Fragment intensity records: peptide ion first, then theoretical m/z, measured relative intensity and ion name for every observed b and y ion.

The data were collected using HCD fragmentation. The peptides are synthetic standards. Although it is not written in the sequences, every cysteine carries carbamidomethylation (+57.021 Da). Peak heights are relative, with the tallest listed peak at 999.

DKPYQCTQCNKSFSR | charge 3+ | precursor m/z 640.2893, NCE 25
175.119 5 y1
244.129 131 b2
409.219 10 y3
496.251 40 y4
591.239 18 b9^2
624.346 15 y5
644.282 39 y10^2
708.311 74 y11^2
755.824 12 b12^2
789.843 59 y12^2
829.359 20 b13^2
838.369 999 y13^2
898.420 18 y7

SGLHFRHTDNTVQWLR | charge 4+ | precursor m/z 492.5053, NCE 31
175.119 232 y1
258.145 32 b3
288.203 108 y2
389.188 39 b10^3
395.204 73 b4
474.282 369 y3
526.257 272 b9^2
583.279 641 b10^2
602.341 999 y4
633.802 520 b11^2
683.337 30 b12^2
698.373 27 b6
835.432 24 b7

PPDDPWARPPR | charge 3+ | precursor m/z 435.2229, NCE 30
175.119 28 y1
195.113 4 b2
272.172 2 y2
298.685 7 y5^2
310.140 9 b3
369.224 51 y3
391.725 8 y6^2
425.167 121 b4
440.251 999 y7^2
468.222 3 b8^2
497.764 208 y8^2
522.219 4 b5
555.278 112 y9^2
603.804 595 y10^2
782.442 3 y6
879.495 3 y7

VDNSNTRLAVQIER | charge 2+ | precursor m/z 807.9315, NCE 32
175.119 216 y1
215.103 31 b2
304.162 21 y2
329.146 17 b3
416.178 14 b4
417.246 18 y3
543.325 21 y9^2
545.304 34 y4
599.812 17 b11^2
643.862 23 y11^2
644.373 46 y5
700.884 999 y12^2
715.410 66 y6
758.397 14 y13^2
828.494 78 y7
900.453 13 b8
971.490 30 b9
1070.559 64 b10
1198.617 59 b11
1311.702 27 b12
1440.744 81 b13

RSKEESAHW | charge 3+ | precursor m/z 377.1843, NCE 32
205.097 577 y1
244.140 889 b2
250.616 52 y4^2
251.143 537 b4^2
315.664 120 b5^2
342.156 999 y2
359.180 115 b6^2
372.235 856 b3
394.698 119 b7^2
413.193 207 y3
463.228 504 b8^2
500.225 410 y4
501.278 221 b4
629.268 194 y5
630.321 157 b5
717.353 209 b6
788.390 552 b7

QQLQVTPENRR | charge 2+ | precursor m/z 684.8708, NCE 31
175.119 999 y1
257.124 866 b2
370.208 564 b3
445.263 667 y3
498.267 302 b4
500.270 68 y8^2
556.812 537 y9^2
597.336 203 b5
597.815 105 b10^2
620.841 246 y10^2
671.358 696 y5
698.383 80 b6
772.406 500 y6
871.474 392 y7
924.479 66 b8
999.533 321 y8
1112.617 400 y9
1194.623 399 b10

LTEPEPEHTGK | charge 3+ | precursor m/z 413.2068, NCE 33
147.113 281 y1
204.134 123 y2
215.139 154 b2
305.182 216 y3
334.672 204 y6^2
442.241 279 y4
447.719 220 y8^2
570.277 77 b5
571.283 133 y5
668.336 999 y6
797.379 115 y7

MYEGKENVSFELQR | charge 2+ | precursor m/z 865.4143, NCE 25
175.119 193 y1
295.111 381 b2
303.178 116 y2
416.262 247 y3
424.154 245 b3
481.175 129 b4
545.304 230 y4
609.270 254 b5
625.330 235 y10^2
653.841 847 y11^2
692.373 230 y5
718.362 899 y12^2
738.313 289 b6
779.405 979 y6
799.894 311 y13^2
852.356 138 b7
878.473 288 y7
951.424 400 b8
992.516 675 y8
1038.456 84 b9
1121.559 999 y9
1185.525 44 b10
1249.654 107 y10
1306.675 351 y11
1314.567 91 b11
1427.651 57 b12
1435.718 209 y12
1555.710 81 b13
1598.781 25 y13

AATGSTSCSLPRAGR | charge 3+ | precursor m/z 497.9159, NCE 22
143.081 193 b2
175.119 6 y1
244.129 100 b3
278.669 13 y5^2
301.151 17 b4
335.211 6 y6^2
378.727 12 y7^2
388.183 17 b5
458.743 48 y8^2
489.230 21 b6
502.259 185 y9^2
552.783 291 y10^2
595.285 3 b12^2
596.299 406 y11^2
624.809 825 y12^2
659.314 7 b14^2
675.333 999 y13^2
710.852 44 y14^2

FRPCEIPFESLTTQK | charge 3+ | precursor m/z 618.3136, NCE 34
147.113 69 y1
275.171 61 y2
281.134 11 b4^2
304.177 119 b2
345.655 121 b5^2
376.219 117 y3
401.230 12 b3
402.197 64 b6^2
450.723 56 b7^2
477.267 176 y4
525.777 164 y9^2
561.260 115 b4
590.351 70 y5
632.295 5 b10^2
677.383 221 y6
690.303 999 b5
775.382 290 y13^2
803.387 449 b6
806.425 241 y7
900.440 6 b7
953.494 183 y8
1047.508 28 b8
1050.547 284 y9
1176.551 14 b9